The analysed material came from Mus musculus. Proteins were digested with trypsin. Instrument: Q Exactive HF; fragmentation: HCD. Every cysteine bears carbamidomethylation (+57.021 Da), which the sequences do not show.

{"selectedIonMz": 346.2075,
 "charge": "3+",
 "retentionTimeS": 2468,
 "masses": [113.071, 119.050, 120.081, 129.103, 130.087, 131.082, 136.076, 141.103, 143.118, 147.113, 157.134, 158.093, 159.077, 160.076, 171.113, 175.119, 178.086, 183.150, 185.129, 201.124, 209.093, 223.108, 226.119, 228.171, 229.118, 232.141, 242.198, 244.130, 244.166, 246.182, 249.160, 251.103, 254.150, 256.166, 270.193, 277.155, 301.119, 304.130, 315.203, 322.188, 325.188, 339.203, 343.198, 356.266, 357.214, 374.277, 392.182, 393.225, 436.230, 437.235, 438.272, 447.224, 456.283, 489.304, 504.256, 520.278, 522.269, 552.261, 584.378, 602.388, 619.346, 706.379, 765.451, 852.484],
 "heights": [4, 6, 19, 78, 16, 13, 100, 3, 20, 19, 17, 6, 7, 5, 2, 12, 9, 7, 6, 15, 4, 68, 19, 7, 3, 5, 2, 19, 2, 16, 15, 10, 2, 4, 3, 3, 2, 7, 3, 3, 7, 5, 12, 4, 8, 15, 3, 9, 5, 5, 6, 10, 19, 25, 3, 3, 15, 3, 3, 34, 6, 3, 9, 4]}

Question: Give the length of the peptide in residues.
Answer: Peptide length = 9 residues.

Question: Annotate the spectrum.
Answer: 129.103 y1-H2O | 130.087 y1-NH3 | 136.076 immonium Y | 147.113 y1 | 157.134 a2 | 185.129 b2 | 228.171 y2-H2O | 244.166 a3 | 246.182 y2 | 254.150 b3-H2O | 343.198 internal-DKV | 356.266 y3-H2O | 357.214 internal-LDK | 374.277 y3 | 392.182 internal-YLD | 456.283 internal-LDKV | 489.304 y4 | 520.278 internal-YLDK | 584.378 y5-H2O | 602.388 y5 | 765.451 y6 | 852.484 y7

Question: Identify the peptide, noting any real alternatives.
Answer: LASYLDKVK (prob. 99%)

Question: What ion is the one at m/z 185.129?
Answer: For m/z 185.129, the assignment is b2: the first 2 residues (LA), charge 1+.

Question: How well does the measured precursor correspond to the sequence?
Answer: That is an error of +4.1 ppm, since the calculated m/z is 346.2061.